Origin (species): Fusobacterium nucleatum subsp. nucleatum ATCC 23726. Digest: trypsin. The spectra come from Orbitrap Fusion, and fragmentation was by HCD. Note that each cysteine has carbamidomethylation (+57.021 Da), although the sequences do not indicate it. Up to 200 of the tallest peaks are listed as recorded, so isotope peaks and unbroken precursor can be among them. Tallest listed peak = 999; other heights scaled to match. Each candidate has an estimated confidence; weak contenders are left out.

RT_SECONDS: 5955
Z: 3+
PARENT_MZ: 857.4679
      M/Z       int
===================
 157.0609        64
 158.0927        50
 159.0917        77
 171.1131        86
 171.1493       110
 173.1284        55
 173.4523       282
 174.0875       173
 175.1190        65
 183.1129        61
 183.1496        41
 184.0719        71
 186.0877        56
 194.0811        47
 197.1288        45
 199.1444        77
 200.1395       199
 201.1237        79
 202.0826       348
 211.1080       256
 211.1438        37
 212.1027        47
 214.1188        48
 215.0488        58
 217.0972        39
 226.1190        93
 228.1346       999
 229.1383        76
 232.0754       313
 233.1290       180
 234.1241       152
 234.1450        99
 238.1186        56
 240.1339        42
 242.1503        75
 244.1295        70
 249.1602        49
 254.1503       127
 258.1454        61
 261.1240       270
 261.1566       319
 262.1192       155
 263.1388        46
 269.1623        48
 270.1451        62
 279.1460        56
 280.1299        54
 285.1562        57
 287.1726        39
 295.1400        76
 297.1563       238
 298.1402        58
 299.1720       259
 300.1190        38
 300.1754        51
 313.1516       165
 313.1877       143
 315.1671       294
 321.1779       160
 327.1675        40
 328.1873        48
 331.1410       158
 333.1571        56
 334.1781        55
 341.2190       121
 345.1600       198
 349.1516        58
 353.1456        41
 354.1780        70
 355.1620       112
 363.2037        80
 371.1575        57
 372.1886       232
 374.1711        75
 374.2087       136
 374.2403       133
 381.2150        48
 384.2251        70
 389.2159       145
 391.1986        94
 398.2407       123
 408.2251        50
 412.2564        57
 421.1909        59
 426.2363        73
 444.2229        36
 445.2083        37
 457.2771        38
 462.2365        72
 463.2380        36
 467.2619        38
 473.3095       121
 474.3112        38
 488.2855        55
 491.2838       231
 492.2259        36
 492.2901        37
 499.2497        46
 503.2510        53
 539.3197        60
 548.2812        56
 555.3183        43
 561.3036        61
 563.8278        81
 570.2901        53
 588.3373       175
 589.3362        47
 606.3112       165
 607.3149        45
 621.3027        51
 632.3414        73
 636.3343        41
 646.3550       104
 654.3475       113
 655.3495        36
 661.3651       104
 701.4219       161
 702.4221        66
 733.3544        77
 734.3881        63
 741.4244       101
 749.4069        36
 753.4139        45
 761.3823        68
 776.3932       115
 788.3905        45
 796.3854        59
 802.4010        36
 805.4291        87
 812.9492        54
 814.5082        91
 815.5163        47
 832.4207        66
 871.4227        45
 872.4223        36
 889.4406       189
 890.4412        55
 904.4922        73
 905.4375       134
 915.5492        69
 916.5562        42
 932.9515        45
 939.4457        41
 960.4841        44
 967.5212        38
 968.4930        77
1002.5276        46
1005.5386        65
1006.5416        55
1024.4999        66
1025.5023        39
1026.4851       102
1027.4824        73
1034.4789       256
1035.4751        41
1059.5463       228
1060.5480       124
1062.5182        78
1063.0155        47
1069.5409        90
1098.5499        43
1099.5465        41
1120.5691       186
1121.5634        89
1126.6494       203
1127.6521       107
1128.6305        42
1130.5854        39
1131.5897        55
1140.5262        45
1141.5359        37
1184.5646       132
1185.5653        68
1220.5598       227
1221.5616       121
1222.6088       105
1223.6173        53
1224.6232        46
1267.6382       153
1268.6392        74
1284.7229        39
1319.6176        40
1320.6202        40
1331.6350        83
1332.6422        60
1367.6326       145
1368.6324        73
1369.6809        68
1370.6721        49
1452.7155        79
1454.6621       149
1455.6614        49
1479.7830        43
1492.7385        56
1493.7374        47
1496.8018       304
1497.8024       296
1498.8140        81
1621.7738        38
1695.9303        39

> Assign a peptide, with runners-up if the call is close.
{"NSIGIQVYAKPDSAPNTIIDVINK": "secure"}

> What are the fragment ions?
261.1566	y(2)
374.2403	y(3)
473.3095	y(4)
588.3373	y(5)
701.4219	y(6)
814.5082	y(7)
915.5492	y(8)
1126.6494	y(10)
563.8278	y(10)++
1284.7229	y(12)
1496.8018	y(14)
812.9492	y(15)++
1695.9303	y(16)
202.0826	b(2)
315.1671	b(3)
372.1886	b(4)
244.1295	y(2)-NH3
555.3183	y(10)-NH3++
1479.7830	y(14)-NH3
184.0719	b(2)-H2O
297.1563	b(3)-H2O
298.1402	b(3)-NH3
354.1780	b(4)-H2O
355.1620	b(4)-NH3
467.2619	b(5)-H2O
174.0875	a(2)
287.1726	a(3)
240.1339	SIG-H2O internal
258.1454	SIG internal
295.1400	PNT-H2O internal
299.1720	GIQ internal
300.1190	PDS internal
313.1516	PNT internal
328.1873	IDV internal
334.1781	VYA internal
341.2190	IQV internal
363.2037	YAK internal
371.1575	PDSA internal
391.1986	QVY internal
398.2407	GIQV internal
412.2564	IGIQ internal
426.2363	PNTI internal
462.2365	QVYA internal
539.3197	PNTII internal
654.3475	PNTIID internal
300.1754	GIQ internal 13C
463.2380	QVYA internal 13C
474.3112	y(4) 13C
589.3362	y(5) 13C
655.3495	PNTIID internal 13C
702.4221	y(6) 13C
815.5163	y(7) 13C
916.5562	y(8) 13C
1127.6521	y(10) 13C
1497.8024	y(14) 13C
1498.8140	y(14) 13C2
Probably mixed in: NFSFWEEDINTSAR, 2+, precursor 858.39. Ions: y(1) 175.1190, b(2) 262.1192, b(3) 349.1516, y(5) 548.2812, y(6) 661.3651, y(7) 776.3932, y(8) 905.4375, y(9) 1034.4789, y(10) 1220.5598, y(11) 1367.6326, y(12) 1454.6621